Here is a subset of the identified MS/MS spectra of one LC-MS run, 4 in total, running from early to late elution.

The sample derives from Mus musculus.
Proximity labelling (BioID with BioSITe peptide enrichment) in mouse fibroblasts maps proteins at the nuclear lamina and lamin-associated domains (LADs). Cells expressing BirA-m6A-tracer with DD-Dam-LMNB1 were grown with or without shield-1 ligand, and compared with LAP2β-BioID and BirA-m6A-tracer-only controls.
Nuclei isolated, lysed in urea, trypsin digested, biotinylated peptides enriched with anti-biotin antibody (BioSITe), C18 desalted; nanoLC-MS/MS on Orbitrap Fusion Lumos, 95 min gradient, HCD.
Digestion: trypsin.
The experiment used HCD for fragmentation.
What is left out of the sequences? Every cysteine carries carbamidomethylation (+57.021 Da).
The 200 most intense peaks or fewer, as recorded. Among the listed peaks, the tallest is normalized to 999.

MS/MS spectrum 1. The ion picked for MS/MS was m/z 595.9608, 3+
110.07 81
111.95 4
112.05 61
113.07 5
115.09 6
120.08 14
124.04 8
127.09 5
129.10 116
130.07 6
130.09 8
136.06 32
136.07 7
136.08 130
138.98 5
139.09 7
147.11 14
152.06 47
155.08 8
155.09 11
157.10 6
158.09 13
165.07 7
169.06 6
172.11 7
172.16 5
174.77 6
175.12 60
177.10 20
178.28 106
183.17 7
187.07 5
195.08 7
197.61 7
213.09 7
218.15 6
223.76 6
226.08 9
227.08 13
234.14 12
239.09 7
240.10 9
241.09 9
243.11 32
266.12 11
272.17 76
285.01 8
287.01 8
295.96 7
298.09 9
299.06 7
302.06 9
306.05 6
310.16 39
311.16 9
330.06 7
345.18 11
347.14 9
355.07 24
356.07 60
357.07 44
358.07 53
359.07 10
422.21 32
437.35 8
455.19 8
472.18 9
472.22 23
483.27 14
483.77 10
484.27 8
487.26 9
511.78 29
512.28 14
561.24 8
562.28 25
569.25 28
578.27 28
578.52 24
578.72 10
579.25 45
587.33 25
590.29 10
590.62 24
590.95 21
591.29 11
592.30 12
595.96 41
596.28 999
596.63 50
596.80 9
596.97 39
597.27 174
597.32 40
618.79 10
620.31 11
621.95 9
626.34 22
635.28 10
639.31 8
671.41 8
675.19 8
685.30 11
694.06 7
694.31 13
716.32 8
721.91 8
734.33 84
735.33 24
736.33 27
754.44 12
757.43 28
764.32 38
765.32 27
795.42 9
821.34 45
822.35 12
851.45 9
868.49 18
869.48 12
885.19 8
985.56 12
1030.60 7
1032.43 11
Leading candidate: GREEYEGPNKK[Biotin]PR [85%]
Molecular formula: C76H120N24O24S; Theoretical neutral mass: 1784.8628 Da; Bonds covered: 9 of 12; Organism: Mus musculus
Peak assignments: 136.08 -> Imm-Y, 158.09 -> y1-NH3, 175.12 -> y1, 272.17 -> y2, 455.19 -> b4-NH3, 472.22 -> b4, 483.27 -> y6²⁺, 483.77 -> y6²⁺ isotope, 484.27 -> y6²⁺ 2nd isotope, 511.78 -> y7²⁺, 512.28 -> y7²⁺ isotope, 590.29 -> precursor-NH3³⁺, 595.96 -> precursor³⁺, 626.34 -> y3, 635.28 -> b5, 736.33 -> a6, 754.44 -> y4, 764.32 -> b6, 765.32 -> b6 isotope, 821.34 -> b7, 822.35 -> b7 isotope, 851.45 -> y5-NH3, 868.49 -> y5, 1032.43 -> b9

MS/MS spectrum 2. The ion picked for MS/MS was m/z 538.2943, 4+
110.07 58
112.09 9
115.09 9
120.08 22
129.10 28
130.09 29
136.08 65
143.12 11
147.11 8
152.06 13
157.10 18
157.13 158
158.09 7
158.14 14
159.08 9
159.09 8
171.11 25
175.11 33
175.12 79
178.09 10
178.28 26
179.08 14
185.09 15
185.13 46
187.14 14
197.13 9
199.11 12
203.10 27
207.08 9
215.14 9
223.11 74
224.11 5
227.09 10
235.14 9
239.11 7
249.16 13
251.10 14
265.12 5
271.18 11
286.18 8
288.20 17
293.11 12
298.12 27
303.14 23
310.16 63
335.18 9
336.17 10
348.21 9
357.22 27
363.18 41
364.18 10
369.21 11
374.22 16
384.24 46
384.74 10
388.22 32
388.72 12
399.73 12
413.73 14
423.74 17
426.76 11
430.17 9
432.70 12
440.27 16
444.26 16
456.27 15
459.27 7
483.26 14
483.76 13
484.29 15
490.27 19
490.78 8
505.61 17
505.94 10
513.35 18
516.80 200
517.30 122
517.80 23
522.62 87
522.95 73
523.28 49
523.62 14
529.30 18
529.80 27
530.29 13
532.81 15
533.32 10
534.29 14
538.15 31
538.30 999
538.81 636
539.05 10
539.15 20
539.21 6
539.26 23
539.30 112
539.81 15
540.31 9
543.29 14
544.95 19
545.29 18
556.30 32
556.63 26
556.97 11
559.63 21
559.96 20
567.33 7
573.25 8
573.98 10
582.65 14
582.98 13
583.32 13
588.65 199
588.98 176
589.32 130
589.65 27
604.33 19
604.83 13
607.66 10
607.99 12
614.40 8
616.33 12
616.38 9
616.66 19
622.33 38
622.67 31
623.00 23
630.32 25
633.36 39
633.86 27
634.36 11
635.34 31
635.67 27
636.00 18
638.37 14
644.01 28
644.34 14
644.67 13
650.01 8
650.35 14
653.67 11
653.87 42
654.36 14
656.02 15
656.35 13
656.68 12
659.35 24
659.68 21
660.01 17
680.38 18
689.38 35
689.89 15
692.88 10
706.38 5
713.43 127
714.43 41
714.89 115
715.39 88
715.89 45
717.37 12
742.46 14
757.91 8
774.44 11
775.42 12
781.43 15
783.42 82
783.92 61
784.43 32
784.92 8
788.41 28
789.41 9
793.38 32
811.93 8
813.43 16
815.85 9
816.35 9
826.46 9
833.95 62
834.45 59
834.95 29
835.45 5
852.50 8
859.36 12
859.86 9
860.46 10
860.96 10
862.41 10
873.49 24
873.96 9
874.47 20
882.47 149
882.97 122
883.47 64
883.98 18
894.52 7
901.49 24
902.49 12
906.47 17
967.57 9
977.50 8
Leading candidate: ALTTPTHYK[Biotin]LTPRPATR [90%]
Molecular formula: C96H156N28O26S; Theoretical neutral mass: 2149.1466 Da; Bonds covered: 11 of 16; Organism: Mus musculus
Peak assignments: 110.07 -> Imm-H, 112.09 -> Imm-R-NH3, 136.08 -> Imm-Y, 157.13 -> a2, 158.09 -> y1-NH3, 158.14 -> a2 isotope, 171.11 -> internal TP-CO, 175.11 -> internal TT-CO, 175.12 -> y1, 185.09 -> internal TT-H2O, 185.13 -> b2, 187.14 -> internal LT-CO, 197.13 -> internal LT-H2O, 199.11 -> internal TP, 203.10 -> internal TT, 215.14 -> internal LT, 239.11 -> internal TH, 286.18 -> b3, 336.17 -> internal PTH, 369.21 -> b4-H2O, 399.73 -> y7²⁺, 444.26 -> y4, 456.27 -> y8²⁺, 522.62 -> y11³⁺, 522.95 -> y11³⁺ isotope, 523.28 -> y11³⁺ 2nd isotope, 523.62 -> y11³⁺ 3rd isotope, 556.30 -> y12³⁺, 556.63 -> y12³⁺ isotope, 556.97 -> y12³⁺ 2nd isotope, 588.65 -> y13³⁺, 588.98 -> y13³⁺ isotope, 589.32 -> y13³⁺ 2nd isotope, 589.65 -> y13³⁺ 3rd isotope, 622.33 -> y14³⁺, 622.67 -> y14³⁺ isotope, 623.00 -> y14³⁺ 2nd isotope, 633.36 -> y9²⁺, 633.86 -> y9²⁺ isotope, 634.36 -> y9²⁺ 2nd isotope, 656.02 -> y15³⁺, 656.35 -> y15³⁺ isotope, 656.68 -> y15³⁺ 2nd isotope, 659.35 -> b16³⁺, 659.68 -> b16³⁺ isotope, 660.01 -> b16³⁺ 2nd isotope, 680.38 -> y6-NH3, 706.38 -> y10-NH3²⁺, 714.89 -> y10²⁺, 715.39 -> y10²⁺ isotope, 715.89 -> y10²⁺ 2nd isotope, 781.43 -> y7-NH3, 783.42 -> y11²⁺, 783.92 -> y11²⁺ isotope, 784.43 -> y11²⁺ 2nd isotope, 784.92 -> y11²⁺ 3rd isotope, 833.95 -> y12²⁺, 834.45 -> y12²⁺ isotope, 834.95 -> y12²⁺ 2nd isotope, 835.45 -> y12²⁺ 3rd isotope, 873.96 -> y13-NH3²⁺, 882.47 -> y13²⁺, 882.97 -> y13²⁺ isotope, 883.47 -> y13²⁺ 2nd isotope, 883.98 -> y13²⁺ 3rd isotope, 894.52 -> y8-NH3

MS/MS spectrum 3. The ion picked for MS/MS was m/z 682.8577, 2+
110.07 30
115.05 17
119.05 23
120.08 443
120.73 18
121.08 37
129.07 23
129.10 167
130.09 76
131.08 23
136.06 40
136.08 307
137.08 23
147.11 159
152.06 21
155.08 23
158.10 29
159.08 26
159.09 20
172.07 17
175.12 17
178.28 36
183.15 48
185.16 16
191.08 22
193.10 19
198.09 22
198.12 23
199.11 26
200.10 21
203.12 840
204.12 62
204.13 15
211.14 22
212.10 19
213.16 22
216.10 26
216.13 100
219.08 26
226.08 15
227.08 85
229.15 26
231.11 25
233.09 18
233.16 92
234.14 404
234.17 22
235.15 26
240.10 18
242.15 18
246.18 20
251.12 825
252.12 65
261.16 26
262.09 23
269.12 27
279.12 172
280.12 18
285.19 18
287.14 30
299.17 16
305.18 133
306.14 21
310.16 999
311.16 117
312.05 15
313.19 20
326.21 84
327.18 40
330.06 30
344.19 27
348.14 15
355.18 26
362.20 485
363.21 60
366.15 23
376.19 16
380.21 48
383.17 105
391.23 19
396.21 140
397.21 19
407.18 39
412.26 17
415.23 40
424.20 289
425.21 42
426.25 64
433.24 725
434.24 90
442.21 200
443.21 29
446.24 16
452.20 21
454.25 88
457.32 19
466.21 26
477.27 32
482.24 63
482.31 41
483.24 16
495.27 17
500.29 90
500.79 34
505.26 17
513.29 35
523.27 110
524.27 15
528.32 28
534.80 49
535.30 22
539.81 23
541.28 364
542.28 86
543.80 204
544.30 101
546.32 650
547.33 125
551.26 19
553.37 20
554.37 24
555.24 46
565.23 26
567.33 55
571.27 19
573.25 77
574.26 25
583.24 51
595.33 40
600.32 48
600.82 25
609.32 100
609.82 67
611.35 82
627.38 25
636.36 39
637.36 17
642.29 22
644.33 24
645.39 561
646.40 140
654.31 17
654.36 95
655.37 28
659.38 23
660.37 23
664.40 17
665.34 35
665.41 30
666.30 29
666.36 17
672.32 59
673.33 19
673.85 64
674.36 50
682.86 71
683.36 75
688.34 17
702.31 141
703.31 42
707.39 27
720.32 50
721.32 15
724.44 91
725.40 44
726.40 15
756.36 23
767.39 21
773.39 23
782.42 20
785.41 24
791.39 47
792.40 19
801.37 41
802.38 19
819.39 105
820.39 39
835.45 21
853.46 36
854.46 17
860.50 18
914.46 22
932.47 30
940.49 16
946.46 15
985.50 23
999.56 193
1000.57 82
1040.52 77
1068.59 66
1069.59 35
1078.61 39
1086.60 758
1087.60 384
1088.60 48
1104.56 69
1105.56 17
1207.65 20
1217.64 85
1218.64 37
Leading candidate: FMSK[Biotin]VIAGASK [90%]
Molecular formula: C61H101N15O16S2; Theoretical neutral mass: 1363.6992 Da; Bonds covered: 10 of 10; Organism: Mus musculus
Peak assignments: 120.08 -> Imm-F, 121.08 -> Imm-F isotope, 129.07 -> internal AG, 129.10 -> y1-H2O, 130.09 -> y1-NH3, 131.08 -> internal AS-CO, 147.11 -> y1, 159.08 -> internal AS, 185.16 -> internal VI-CO, 191.08 -> internal MS-CO, 198.09 -> internal GAS-H2O, 200.10 -> internal AGA, 213.16 -> internal VI, 216.10 -> internal GAS, 216.13 -> y2-H2O, 219.08 -> internal MS, 234.14 -> y2, 235.15 -> y2 isotope, 242.15 -> internal IAG, 251.12 -> a2, 252.12 -> a2 isotope, 279.12 -> b2, 280.12 -> b2 isotope, 287.14 -> internal AGAS, 305.18 -> y3, 313.19 -> internal IAGA, 344.19 -> y4-H2O, 348.14 -> b3-H2O, 362.20 -> y4, 363.21 -> y4 isotope, 366.15 -> b3, 415.23 -> y5-H2O, 424.20 -> internal SK[Biotin]-H2O, 425.21 -> internal SK[Biotin]-H2O isotope, 426.25 -> internal K[Biotin]V-CO, 433.24 -> y5, 434.24 -> y5 isotope, 442.21 -> internal SK[Biotin], 443.21 -> internal SK[Biotin] isotope, 454.25 -> internal K[Biotin]V, 500.29 -> y8²⁺, 500.79 -> y8²⁺ isotope, 523.27 -> internal SK[Biotin]V-H2O, 524.27 -> internal SK[Biotin]V-H2O isotope, 528.32 -> y6-H2O, 534.80 -> y9-H2O²⁺, 535.30 -> y9-H2O²⁺ isotope, 541.28 -> internal SK[Biotin]V, 542.28 -> internal SK[Biotin]V isotope, 543.80 -> y9²⁺, 544.30 -> y9²⁺ isotope, 546.32 -> y6, 547.33 -> y6 isotope, 555.24 -> internal MSK[Biotin]-H2O, 567.33 -> internal K[Biotin]VI, 573.25 -> internal MSK[Biotin], 574.26 -> internal MSK[Biotin] isotope, 600.32 -> y10-H2O²⁺, 600.82 -> y10-H2O²⁺ isotope, 609.32 -> y10²⁺, 609.82 -> y10²⁺ isotope, 627.38 -> y7-H2O, 645.39 -> y7, 646.40 -> y7 isotope, 654.36 -> internal SK[Biotin]VI, 655.37 -> internal SK[Biotin]VI isotope, 672.32 -> internal MSK[Biotin]V, 673.33 -> internal MSK[Biotin]V isotope, 673.85 -> precursor-H2O²⁺, 674.36 -> precursor-H2O²⁺ isotope, 682.86 -> precursor²⁺, 683.36 -> precursor²⁺ isotope, 702.31 -> b4-H2O, 703.31 -> b4-H2O isotope, 720.32 -> b4, 721.32 -> b4 isotope, 791.39 -> a5, 792.40 -> a5 isotope, 801.37 -> b5-H2O, 802.38 -> b5-H2O isotope, 819.39 -> b5, 820.39 -> b5 isotope, 914.46 -> b6-H2O, 932.47 -> b6, 985.50 -> b7-H2O, 999.56 -> y8, 1000.57 -> y8 isotope, 1068.59 -> y9-H2O, 1069.59 -> y9-H2O isotope, 1086.60 -> y9, 1087.60 -> y9 isotope, 1088.60 -> y9 2nd isotope, 1217.64 -> y10, 1218.64 -> y10 isotope

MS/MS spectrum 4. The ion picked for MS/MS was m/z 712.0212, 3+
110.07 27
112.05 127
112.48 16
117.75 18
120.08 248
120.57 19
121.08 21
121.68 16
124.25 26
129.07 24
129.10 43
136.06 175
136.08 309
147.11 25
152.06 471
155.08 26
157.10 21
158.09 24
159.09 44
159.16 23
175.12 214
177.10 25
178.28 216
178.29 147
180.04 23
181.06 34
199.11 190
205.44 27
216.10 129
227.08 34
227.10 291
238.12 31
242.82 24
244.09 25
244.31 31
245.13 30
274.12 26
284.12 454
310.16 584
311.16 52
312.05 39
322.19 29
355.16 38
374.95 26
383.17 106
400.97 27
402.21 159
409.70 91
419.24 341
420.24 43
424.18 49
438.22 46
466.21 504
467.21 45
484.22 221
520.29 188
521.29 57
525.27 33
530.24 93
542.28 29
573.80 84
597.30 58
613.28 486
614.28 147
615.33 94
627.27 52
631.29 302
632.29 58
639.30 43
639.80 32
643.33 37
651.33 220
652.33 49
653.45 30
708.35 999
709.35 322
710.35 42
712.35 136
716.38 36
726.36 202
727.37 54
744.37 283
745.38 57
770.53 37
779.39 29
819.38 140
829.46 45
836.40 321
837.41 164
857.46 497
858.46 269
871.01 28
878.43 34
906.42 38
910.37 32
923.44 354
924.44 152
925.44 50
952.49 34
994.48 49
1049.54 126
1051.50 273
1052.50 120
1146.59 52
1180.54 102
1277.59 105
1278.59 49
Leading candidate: EK[Biotin]FILPEGASQGMTPFR [90%]
Molecular formula: C96H148N24O27S2; Theoretical neutral mass: 2133.0387 Da; Bonds covered: 15 of 16; Organism: Mus musculus
Peak assignments: 120.08 -> Imm-F, 121.08 -> Imm-F isotope, 129.07 -> internal GA, 158.09 -> y1-NH3, 175.12 -> y1, 199.11 -> internal TP, 216.10 -> internal SQ, 227.10 -> internal PE, 245.13 -> internal PF, 284.12 -> internal PEG, 322.19 -> y2, 355.16 -> internal PEGA, 402.21 -> y3-NH3, 409.70 -> y7-H2O²⁺, 419.24 -> y3, 420.24 -> y3 isotope, 466.21 -> b2-H2O, 467.21 -> b2-H2O isotope, 484.22 -> b2, 520.29 -> y4, 521.29 -> y4 isotope, 542.28 -> b7²⁺, 597.30 -> b9-H2O²⁺, 613.28 -> b3-H2O, 614.28 -> b3-H2O isotope, 615.33 -> internal K[Biotin]FI, 631.29 -> b3, 632.29 -> b3 isotope, 639.30 -> y12²⁺, 639.80 -> y12²⁺ isotope, 651.33 -> y5, 652.33 -> y5 isotope, 708.35 -> y6, 709.35 -> y6 isotope, 710.35 -> y6 2nd isotope, 716.38 -> a4, 726.36 -> b4-H2O, 727.37 -> b4-H2O isotope, 744.37 -> b4, 745.38 -> b4 isotope, 819.38 -> y7-NH3, 829.46 -> a5, 836.40 -> y7, 837.41 -> y7 isotope, 857.46 -> b5, 858.46 -> b5 isotope, 923.44 -> y8, 924.44 -> y8 isotope, 925.44 -> y8 2nd isotope, 994.48 -> y9, 1051.50 -> y10, 1052.50 -> y10 isotope, 1180.54 -> y11, 1277.59 -> y12, 1278.59 -> y12 isotope